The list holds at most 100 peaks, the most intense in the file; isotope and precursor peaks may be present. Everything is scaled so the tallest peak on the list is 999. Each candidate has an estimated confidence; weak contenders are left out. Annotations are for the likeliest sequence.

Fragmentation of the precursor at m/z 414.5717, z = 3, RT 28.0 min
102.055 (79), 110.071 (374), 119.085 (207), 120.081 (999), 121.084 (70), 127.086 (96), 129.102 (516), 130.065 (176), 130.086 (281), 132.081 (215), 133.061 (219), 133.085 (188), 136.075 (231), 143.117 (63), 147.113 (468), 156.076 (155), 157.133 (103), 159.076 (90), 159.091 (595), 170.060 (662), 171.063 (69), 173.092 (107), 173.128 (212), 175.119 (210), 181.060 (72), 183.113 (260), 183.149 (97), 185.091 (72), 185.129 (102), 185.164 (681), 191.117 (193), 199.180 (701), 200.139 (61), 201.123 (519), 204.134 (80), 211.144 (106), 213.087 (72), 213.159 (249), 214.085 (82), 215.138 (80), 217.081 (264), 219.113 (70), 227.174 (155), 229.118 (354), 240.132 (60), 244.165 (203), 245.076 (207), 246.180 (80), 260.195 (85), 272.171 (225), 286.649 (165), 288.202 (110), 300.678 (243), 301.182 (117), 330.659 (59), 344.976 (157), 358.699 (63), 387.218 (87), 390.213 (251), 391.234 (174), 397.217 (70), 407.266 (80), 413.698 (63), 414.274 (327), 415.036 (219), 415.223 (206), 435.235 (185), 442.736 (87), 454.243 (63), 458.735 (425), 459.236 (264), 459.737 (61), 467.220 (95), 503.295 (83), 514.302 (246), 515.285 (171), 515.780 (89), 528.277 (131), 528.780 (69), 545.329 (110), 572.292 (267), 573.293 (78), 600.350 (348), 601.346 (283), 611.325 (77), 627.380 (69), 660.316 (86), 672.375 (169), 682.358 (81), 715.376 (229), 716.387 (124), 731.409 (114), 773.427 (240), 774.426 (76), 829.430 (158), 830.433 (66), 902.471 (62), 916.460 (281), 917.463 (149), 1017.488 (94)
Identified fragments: 175.119: y1 | 272.171: y2 | 435.235: y3 | 572.292: y4 | 286.649: y4++ | 829.430: y7 | 916.460: y8 | 458.735: y8++ | 213.159: b2 | 185.164: a2 | 110.071: Imm-H | 136.075: Imm-Y | 459.236: y8++ 13C | 459.737: y8++ 13C2 | 573.293: y4 13C | 830.433: y7 13C | 917.463: y8 13C
Proposed sequence: VLISGSIHYPR
Confidence: 0.95
Modifications: none
Explained intensity: 21%
Bond coverage: 7 of 10
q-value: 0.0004
Order not fixed by the main ion series: V1-L2, G5-I7

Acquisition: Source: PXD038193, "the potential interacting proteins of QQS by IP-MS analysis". The analysed material came from Arabidopsis thaliana. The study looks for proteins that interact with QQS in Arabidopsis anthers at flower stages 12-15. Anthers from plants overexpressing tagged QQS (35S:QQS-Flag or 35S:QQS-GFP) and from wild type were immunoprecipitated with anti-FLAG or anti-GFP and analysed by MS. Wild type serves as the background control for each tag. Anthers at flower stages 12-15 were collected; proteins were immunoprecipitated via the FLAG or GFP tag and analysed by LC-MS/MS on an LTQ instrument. The sample: material: anthers; time: flower stage 12-15; genotype: wild type; extract: anti-FLAG immunoprecipitation. Proteolysis was carried out with trypsin. Spectra from LTQ, fragmentation method HCD.